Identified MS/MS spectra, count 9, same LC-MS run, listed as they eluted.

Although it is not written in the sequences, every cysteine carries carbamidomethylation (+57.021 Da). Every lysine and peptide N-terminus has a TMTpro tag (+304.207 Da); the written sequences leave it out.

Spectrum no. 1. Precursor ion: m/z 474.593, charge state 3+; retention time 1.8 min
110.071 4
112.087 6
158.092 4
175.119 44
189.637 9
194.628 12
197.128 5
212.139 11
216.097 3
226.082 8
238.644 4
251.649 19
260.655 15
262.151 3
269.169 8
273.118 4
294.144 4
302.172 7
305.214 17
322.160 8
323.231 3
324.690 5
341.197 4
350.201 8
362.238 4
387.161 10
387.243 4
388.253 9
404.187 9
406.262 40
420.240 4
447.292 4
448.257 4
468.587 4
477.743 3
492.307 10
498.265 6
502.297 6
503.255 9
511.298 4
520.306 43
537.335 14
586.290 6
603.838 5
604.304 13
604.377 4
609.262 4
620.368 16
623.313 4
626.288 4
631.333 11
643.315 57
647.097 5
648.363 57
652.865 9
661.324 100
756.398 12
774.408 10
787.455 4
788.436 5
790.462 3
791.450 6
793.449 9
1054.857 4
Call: TNQIGTVNDR
Certainty: 99%
Taxon: Homo sapiens
Fragment ions:
110.071 4 none
112.087 6 imm. R-NH3
158.092 4 y1-NH3+
175.119 44 y1+
189.637 9 none
194.628 12 none
197.128 5 none
212.139 11 none
216.097 3 none
226.082 8 none
238.644 4 none
251.649 19 none
260.655 15 none
262.151 3 none
269.169 8 none
273.118 4 y2-NH3+
294.144 4 y5-NH3++
302.172 7 none
305.214 17 whole tag
322.160 8 y6-H2O++
323.231 3 none
324.690 5 none
341.197 4 none
350.201 8 none
362.238 4 none
387.161 10 y3-NH3+
387.243 4 none
388.253 9 none
404.187 9 y3+
406.262 40 b1+
420.240 4 none
447.292 4 none
448.257 4 none
468.587 4 parent-H2O+++
477.743 3 none
492.307 10 a2+
498.265 6 none
502.297 6 b2-H2O+
503.255 9 y4+
511.298 4 none
520.306 43 b2+
537.335 14 none
586.290 6 y5-H2O+
603.838 5 none
604.304 13 y5+
604.377 4 none
609.262 4 none
620.368 16 a3+
623.313 4 none
626.288 4 none
631.333 11 b3-NH3+
643.315 57 y6-H2O+
647.097 5 none
648.363 57 b3+
652.865 9 none
661.324 100 y6+
756.398 12 y7-H2O+
774.408 10 y7+
787.455 4 none
788.436 5 none
790.462 3 none
791.450 6 none
793.449 9 none
1054.857 4 none

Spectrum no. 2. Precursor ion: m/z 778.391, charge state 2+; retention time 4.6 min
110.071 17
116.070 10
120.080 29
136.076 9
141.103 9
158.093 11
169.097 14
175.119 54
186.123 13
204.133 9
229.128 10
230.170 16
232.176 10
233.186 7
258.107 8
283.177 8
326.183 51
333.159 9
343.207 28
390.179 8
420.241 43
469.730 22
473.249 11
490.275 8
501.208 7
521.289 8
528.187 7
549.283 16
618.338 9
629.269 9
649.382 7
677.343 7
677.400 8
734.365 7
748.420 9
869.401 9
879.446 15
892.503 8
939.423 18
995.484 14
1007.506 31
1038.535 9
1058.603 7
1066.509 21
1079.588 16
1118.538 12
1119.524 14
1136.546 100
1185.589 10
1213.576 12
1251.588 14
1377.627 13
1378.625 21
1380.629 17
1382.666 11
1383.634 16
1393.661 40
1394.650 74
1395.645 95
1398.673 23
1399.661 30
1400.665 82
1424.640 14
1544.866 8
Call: DEQGFGGAFPAR
Certainty: 99%
Taxon: Homo sapiens
Fragment ions:
110.071 17 none
116.070 10 none
120.080 29 imm. F
136.076 9 none
141.103 9 int. PA-CO
158.093 11 y1-NH3+
169.097 14 int. PA
175.119 54 y1+
186.123 13 none
204.133 9 none
229.128 10 y2-NH3+
230.170 16 none
232.176 10 none
233.186 7 none
258.107 8 int. EQ
283.177 8 none
326.183 51 y3-NH3+
333.159 9 none
343.207 28 y3+
390.179 8 int. QGFG
420.241 43 b1+
469.730 22 none
473.249 11 y4-NH3+
490.275 8 y4+
501.208 7 none
521.289 8 a2+
528.187 7 none
549.283 16 b2+
618.338 9 y6+
629.269 9 none
649.382 7 none
677.343 7 b3+
677.400 8 none
734.365 7 b4+
748.420 9 none
869.401 9 none
879.446 15 y9+
892.503 8 none
939.423 18 none
995.484 14 b7+
1007.506 31 y10+
1038.535 9 none
1058.603 7 none
1066.509 21 b8+
1079.588 16 none
1118.538 12 y11-H2O+
1119.524 14 y11-NH3+
1136.546 100 y11+
1185.589 10 a9+
1213.576 12 b9+
1251.588 14 none
1377.627 13 none
1378.625 21 none
1380.629 17 none
1382.666 11 none
1383.634 16 none
1393.661 40 none
1394.650 74 none
1395.645 95 none
1398.673 23 none
1399.661 30 none
1400.665 82 none
1424.640 14 none
1544.866 8 none

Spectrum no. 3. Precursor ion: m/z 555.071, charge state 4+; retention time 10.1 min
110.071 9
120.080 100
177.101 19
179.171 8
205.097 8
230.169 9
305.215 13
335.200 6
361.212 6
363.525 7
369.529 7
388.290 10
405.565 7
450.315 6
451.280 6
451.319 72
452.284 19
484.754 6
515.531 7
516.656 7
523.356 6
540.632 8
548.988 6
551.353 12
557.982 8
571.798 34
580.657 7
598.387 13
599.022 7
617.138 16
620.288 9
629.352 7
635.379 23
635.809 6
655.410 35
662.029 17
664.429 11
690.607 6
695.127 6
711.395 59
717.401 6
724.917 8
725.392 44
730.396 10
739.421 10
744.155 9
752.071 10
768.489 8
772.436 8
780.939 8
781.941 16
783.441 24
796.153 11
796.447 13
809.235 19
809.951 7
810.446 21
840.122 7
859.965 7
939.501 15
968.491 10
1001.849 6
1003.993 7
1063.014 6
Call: FVTSCSRPPLLGFK
Certainty: 99%
Taxon: Homo sapiens
Fragment ions:
110.071 9 none
120.080 100 imm. F
177.101 19 int. GF-CO
179.171 8 none
205.097 8 int. GF
230.169 9 none
305.215 13 whole tag
335.200 6 none
361.212 6 none
363.525 7 none
369.529 7 none
388.290 10 none
405.565 7 none
450.315 6 none
451.280 6 none
451.319 72 y1+
452.284 19 b1+
484.754 6 none
515.531 7 none
516.656 7 none
523.356 6 a2+
540.632 8 none
548.988 6 none
551.353 12 b2+
557.982 8 none
571.798 34 b7++
580.657 7 none
598.387 13 y2+
599.022 7 none
617.138 16 none
620.288 9 none
629.352 7 none
635.379 23 none
635.809 6 none
655.410 35 y3+
662.029 17 none
664.429 11 none
690.607 6 none
695.127 6 none
711.395 59 none
717.401 6 none
724.917 8 none
725.392 44 b10++
730.396 10 none
739.421 10 b4+
744.155 9 none
752.071 10 none
768.489 8 y4+
772.436 8 none
780.939 8 none
781.941 16 b11++
783.441 24 y11++
796.153 11 none
796.447 13 none
809.235 19 none
809.951 7 none
810.446 21 b12++
840.122 7 none
859.965 7 none
939.501 15 none
968.491 10 b6-H2O+
1001.849 6 none
1003.993 7 none
1063.014 6 none

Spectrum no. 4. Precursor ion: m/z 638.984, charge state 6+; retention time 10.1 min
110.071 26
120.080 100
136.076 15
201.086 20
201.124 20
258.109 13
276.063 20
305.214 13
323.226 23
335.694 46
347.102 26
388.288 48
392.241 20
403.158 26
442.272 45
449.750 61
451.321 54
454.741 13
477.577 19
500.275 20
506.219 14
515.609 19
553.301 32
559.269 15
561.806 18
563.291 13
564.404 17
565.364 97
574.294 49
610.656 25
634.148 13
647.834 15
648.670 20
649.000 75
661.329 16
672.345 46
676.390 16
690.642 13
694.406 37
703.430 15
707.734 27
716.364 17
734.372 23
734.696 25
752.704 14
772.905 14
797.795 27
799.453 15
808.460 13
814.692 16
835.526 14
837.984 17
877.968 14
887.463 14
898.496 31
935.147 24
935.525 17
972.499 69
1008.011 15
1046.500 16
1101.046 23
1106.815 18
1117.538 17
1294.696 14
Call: HIDIDPNNAHILDGNAADLQAECDAFENK
Certainty: 99%
Taxon: Homo sapiens
Fragment ions:
110.071 26 imm. H
120.080 100 imm. F
136.076 15 none
201.086 20 int. AE
201.124 20 none
258.109 13 int. AAD
276.063 20 int. CD
305.214 13 whole tag
323.226 23 none
335.694 46 b3++
347.102 26 int. CDA
388.288 48 none
392.241 20 b4++
403.158 26 none
442.272 45 b1+
449.750 61 b5++
451.321 54 y1+
454.741 13 none
477.577 19 none
500.275 20 none
506.219 14 none
515.609 19 b11+++
553.301 32 b12+++
559.269 15 none
561.806 18 none
563.291 13 none
564.404 17 none
565.364 97 y2+
574.294 49 none
610.656 25 b14+++
634.148 13 none
647.834 15 b9++
648.670 20 b15+++
649.000 75 none
661.329 16 none
672.345 46 b16+++
676.390 16 y3-H2O+
690.642 13 none
694.406 37 y3+
703.430 15 none
707.734 27 none
716.364 17 b10++
734.372 23 b18+++
734.696 25 none
752.704 14 none
772.905 14 b11++
797.795 27 none
799.453 15 none
808.460 13 none
814.692 16 none
835.526 14 none
837.984 17 none
877.968 14 b13-H2O++
887.463 14 none
898.496 31 b5+
935.147 24 none
935.525 17 none
972.499 69 b15++
1008.011 15 b16++
1046.500 16 none
1101.046 23 b18++
1106.815 18 none
1117.538 17 none
1294.696 14 b9+

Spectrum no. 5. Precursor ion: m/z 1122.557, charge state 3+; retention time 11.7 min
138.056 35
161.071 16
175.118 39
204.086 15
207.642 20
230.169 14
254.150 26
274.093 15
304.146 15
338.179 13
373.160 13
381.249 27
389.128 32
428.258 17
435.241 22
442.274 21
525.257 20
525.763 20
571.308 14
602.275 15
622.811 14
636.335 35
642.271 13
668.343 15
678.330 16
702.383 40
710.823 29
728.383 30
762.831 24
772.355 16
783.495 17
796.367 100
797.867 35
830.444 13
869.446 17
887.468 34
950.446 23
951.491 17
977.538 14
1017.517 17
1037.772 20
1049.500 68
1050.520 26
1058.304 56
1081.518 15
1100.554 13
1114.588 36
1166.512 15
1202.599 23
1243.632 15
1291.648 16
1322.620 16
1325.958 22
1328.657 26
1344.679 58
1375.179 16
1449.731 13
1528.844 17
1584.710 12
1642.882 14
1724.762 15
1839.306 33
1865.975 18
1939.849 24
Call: EAMCPGVSGEDSSLLLATQVEGQATNLQR
Certainty: 90%
Taxon: Homo sapiens
Fragment ions:
138.056 35 none
161.071 16 none
175.118 39 y1+
204.086 15 none
207.642 20 none
230.169 14 none
254.150 26 int. PGV
274.093 15 none
304.146 15 none
338.179 13 none
373.160 13 none
381.249 27 none
389.128 32 int. MCP
428.258 17 none
435.241 22 y8-H2O++
442.274 21 none
525.257 20 none
525.763 20 none
571.308 14 none
602.275 15 none
622.811 14 none
636.335 35 b3+
642.271 13 none
668.343 15 none
678.330 16 none
702.383 40 y6+
710.823 29 none
728.383 30 none
762.831 24 none
772.355 16 none
783.495 17 none
796.367 100 b4+
797.867 35 none
830.444 13 y7+
869.446 17 y8-H2O+
887.468 34 y8+
950.446 23 b6+
951.491 17 none
977.538 14 none
1017.517 17 none
1037.772 20 none
1049.500 68 b7+
1050.520 26 none
1058.304 56 none
1081.518 15 none
1100.554 13 none
1114.588 36 none
1166.512 15 none
1202.599 23 none
1243.632 15 y11+
1291.648 16 none
1322.620 16 b10+
1325.958 22 none
1328.657 26 none
1344.679 58 y12+
1375.179 16 none
1449.731 13 none
1528.844 17 none
1584.710 12 none
1642.882 14 none
1724.762 15 b14+
1839.306 33 none
1865.975 18 none
1939.849 24 none

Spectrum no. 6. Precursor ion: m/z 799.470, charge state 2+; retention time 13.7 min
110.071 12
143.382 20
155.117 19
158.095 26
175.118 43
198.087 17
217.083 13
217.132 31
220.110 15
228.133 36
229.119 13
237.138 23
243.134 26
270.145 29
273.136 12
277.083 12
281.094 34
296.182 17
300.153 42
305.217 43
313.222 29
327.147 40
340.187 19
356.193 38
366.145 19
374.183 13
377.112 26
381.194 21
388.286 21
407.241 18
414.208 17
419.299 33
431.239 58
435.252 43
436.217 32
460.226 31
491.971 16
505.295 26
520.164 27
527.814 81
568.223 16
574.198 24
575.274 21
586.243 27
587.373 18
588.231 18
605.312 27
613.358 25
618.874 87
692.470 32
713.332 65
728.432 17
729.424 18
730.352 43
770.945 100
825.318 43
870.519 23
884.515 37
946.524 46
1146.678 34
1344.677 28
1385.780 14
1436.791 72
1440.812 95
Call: FYLVGGLLAGGAR
Certainty: 90%
Taxon: Homo sapiens
Fragment ions:
110.071 12 none
143.382 20 none
155.117 19 none
158.095 26 y1-NH3+
175.118 43 y1+
198.087 17 none
217.083 13 none
217.132 31 none
220.110 15 none
228.133 36 none
229.119 13 none
237.138 23 none
243.134 26 none
270.145 29 none
273.136 12 none
277.083 12 none
281.094 34 none
296.182 17 none
300.153 42 none
305.217 43 whole tag
313.222 29 none
327.147 40 none
340.187 19 none
356.193 38 none
366.145 19 none
374.183 13 none
377.112 26 none
381.194 21 none
388.286 21 none
407.241 18 none
414.208 17 y5-NH3+
419.299 33 none
431.239 58 y5+
435.252 43 none
436.217 32 none
460.226 31 none
491.971 16 none
505.295 26 none
520.164 27 none
527.814 81 none
568.223 16 none
574.198 24 none
575.274 21 none
586.243 27 none
587.373 18 none
588.231 18 none
605.312 27 none
613.358 25 none
618.874 87 none
692.470 32 none
713.332 65 none
728.432 17 b3+
729.424 18 none
730.352 43 none
770.945 100 none
825.318 43 none
870.519 23 y10+
884.515 37 b5+
946.524 46 none
1146.678 34 y12+
1344.677 28 none
1385.780 14 none
1436.791 72 none
1440.812 95 none

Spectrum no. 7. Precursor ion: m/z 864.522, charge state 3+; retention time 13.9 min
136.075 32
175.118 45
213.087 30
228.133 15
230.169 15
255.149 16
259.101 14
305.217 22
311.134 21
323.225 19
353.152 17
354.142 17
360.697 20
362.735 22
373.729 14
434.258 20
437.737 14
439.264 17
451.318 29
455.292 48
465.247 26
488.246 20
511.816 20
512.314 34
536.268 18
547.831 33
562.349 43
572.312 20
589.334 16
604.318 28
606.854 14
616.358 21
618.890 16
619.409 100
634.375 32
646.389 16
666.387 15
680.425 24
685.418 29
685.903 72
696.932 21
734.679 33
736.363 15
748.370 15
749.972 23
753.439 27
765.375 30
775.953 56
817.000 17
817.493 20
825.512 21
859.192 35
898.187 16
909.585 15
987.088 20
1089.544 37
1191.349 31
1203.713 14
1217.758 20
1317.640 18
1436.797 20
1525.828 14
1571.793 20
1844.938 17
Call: HGLLLANAYIYVVQLPAK
Certainty: 90%
Taxon: Homo sapiens
Fragment ions:
136.075 32 imm. Y
175.118 45 none
213.087 30 none
228.133 15 none
230.169 15 none
255.149 16 none
259.101 14 none
305.217 22 none
311.134 21 none
323.225 19 none
353.152 17 none
354.142 17 none
360.697 20 none
362.735 22 none
373.729 14 none
434.258 20 none
437.737 14 none
439.264 17 none
451.318 29 y1+
455.292 48 b6++
465.247 26 none
488.246 20 none
511.816 20 none
512.314 34 b7++
536.268 18 none
547.831 33 b8++
562.349 43 none
572.312 20 none
589.334 16 none
604.318 28 none
606.854 14 none
616.358 21 none
618.890 16 none
619.409 100 y3+
634.375 32 none
646.389 16 none
666.387 15 none
680.425 24 none
685.418 29 none
685.903 72 b10++
696.932 21 none
734.679 33 none
736.363 15 none
748.370 15 none
749.972 23 none
753.439 27 none
765.375 30 none
775.953 56 none
817.000 17 none
817.493 20 none
825.512 21 none
859.192 35 none
898.187 16 none
909.585 15 b6+
987.088 20 b15++
1089.544 37 none
1191.349 31 none
1203.713 14 none
1217.758 20 none
1317.640 18 none
1436.797 20 none
1525.828 14 none
1571.793 20 none
1844.938 17 none

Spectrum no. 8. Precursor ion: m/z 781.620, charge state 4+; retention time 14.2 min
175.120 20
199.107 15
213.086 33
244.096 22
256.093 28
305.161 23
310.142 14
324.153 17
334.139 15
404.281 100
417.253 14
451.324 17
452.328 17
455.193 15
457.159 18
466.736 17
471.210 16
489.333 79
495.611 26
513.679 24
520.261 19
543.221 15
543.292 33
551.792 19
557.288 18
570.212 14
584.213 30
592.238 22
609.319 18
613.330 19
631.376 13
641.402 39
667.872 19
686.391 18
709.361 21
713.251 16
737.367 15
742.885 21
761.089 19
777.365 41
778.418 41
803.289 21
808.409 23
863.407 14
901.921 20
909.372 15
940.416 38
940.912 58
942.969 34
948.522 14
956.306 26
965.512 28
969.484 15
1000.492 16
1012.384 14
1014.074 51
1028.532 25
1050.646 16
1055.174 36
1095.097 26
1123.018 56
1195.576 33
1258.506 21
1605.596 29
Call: VPDEDASLIPPEMDNECVAQTWFR
Certainty: 90%
Taxon: Homo sapiens
Fragment ions:
175.120 20 y1+
199.107 15 none
213.086 33 none
244.096 22 none
256.093 28 none
305.161 23 y4++
310.142 14 none
324.153 17 none
334.139 15 none
404.281 100 b1+
417.253 14 none
451.324 17 none
452.328 17 none
455.193 15 none
457.159 18 none
466.736 17 none
471.210 16 none
489.333 79 none
495.611 26 none
513.679 24 none
520.261 19 none
543.221 15 none
543.292 33 none
551.792 19 none
557.288 18 none
570.212 14 none
584.213 30 none
592.238 22 none
609.319 18 y4+
613.330 19 none
631.376 13 none
641.402 39 none
667.872 19 none
686.391 18 none
709.361 21 none
713.251 16 none
737.367 15 y5+
742.885 21 none
761.089 19 none
777.365 41 parent-NH3++++
778.418 41 none
803.289 21 none
808.409 23 y6+
863.407 14 none
901.921 20 none
909.372 15 none
940.416 38 y15++
940.912 58 y15++ M+1
942.969 34 none
948.522 14 none
956.306 26 none
965.512 28 none
969.484 15 none
1000.492 16 b7-H2O+
1012.384 14 none
1014.074 51 none
1028.532 25 none
1050.646 16 none
1055.174 36 none
1095.097 26 none
1123.018 56 none
1195.576 33 none
1258.506 21 none
1605.596 29 none

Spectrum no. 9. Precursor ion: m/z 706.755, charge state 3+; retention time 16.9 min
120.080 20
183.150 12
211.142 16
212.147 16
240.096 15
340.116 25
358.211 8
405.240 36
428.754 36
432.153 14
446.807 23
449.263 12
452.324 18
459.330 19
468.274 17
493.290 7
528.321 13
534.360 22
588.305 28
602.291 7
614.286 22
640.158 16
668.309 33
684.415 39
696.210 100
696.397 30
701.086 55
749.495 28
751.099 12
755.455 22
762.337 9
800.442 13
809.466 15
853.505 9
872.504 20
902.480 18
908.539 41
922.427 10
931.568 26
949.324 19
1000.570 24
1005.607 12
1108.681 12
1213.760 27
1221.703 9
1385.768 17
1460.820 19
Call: YIDIVPLFVAMTK
Certainty: 98%
Taxon: Homo sapiens
Fragment ions:
120.080 20 imm. F
183.150 12 none
211.142 16 none
212.147 16 none
240.096 15 none
340.116 25 none
358.211 8 int. PLF
405.240 36 none
428.754 36 none
432.153 14 none
446.807 23 none
449.263 12 none
452.324 18 none
459.330 19 none
468.274 17 b1+
493.290 7 none
528.321 13 none
534.360 22 y2-H2O+
588.305 28 none
602.291 7 none
614.286 22 none
640.158 16 none
668.309 33 none
684.415 39 none
696.210 100 none
696.397 30 b3+
701.086 55 parent-NH3+++
749.495 28 none
751.099 12 none
755.455 22 none
762.337 9 none
800.442 13 none
809.466 15 b4+
853.505 9 y5+
872.504 20 none
902.480 18 none
908.539 41 b5+
922.427 10 none
931.568 26 none
949.324 19 none
1000.570 24 y6+
1005.607 12 b6+
1108.681 12 none
1213.760 27 none
1221.703 9 none
1385.768 17 none
1460.820 19 none

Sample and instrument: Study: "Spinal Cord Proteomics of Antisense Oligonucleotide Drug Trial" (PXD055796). Sample origin: Homo sapiens. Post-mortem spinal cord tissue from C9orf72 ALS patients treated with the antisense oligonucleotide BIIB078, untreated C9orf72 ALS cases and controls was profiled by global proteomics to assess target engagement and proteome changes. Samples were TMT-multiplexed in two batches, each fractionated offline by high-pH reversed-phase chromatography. Recorded for this sample: run type: fraction series; material: spinal cord tissue; extract: high-pH reversed-phase peptide fraction; fraction: 56. Proteolysis: trypsin. For these measurements the instrument was Orbitrap Astral and fragmentation was done by HCD.